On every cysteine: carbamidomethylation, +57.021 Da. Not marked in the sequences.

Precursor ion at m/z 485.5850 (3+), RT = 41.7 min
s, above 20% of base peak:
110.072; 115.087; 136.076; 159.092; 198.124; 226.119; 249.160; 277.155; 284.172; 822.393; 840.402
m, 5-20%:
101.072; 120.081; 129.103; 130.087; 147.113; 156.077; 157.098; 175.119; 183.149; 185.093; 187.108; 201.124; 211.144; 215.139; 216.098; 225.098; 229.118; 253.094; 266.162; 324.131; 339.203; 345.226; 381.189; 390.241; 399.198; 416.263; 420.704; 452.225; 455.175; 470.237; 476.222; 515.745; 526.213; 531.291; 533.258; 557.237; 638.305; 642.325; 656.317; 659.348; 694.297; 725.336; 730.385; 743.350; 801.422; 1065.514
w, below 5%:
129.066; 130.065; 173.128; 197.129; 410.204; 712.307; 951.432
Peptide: IYIPQPSWAN(deam)HK 99%
Mods: deamidation on N10; Precursor mass error: -1.5 ppm; Bonds covered: 9 of 11; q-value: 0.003; From protein: Aspartate aminotransferase (FUG_LOCUS296850, A0A4U9FAG3); Location: 147-158; Neutral mass: 1453.733 Da; Order not fixed by the main ion series: I1-Y2, P4-Q5
Peak assignments:
147.113,y1
284.172,y2
399.198,y3
470.237,y4
656.317,y5
743.350,y6
840.402,y7
420.704,y7^2
1065.514,y9
533.258,y9^2
277.155,b2
390.241,b3
129.103,y1-H2O
130.087,y1-NH3
266.162,y2-H2O
381.189,y3-H2O
452.225,y4-H2O
725.336,y6-H2O
822.393,y7-H2O
951.432,y8-NH3
476.222,y8-NH3^2
249.160,a2
157.098,int. PS-CO
183.149,int. IP-CO
185.093,int. PS
198.124,int. PQ-CO
211.144,int. IP
225.098,int. N(deam)H-CO
226.119,int. PQ
253.094,int. N(deam)H
324.131,int. AN(deam)H
339.203,int. IPQ
410.204,int. PQPS
557.237,int. PSWAN(deam)
694.297,int. PSWAN(deam)H
101.072,imm. Q
110.072,imm. H
136.076,imm. Y
159.092,imm. W

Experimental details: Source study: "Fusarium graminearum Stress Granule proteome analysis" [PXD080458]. The sample under study is from Fusarium graminearum. Recorded for this sample: extract: stress granule-enriched fraction. The proteins were cleaved with trypsin. Instrument | Q Exactive.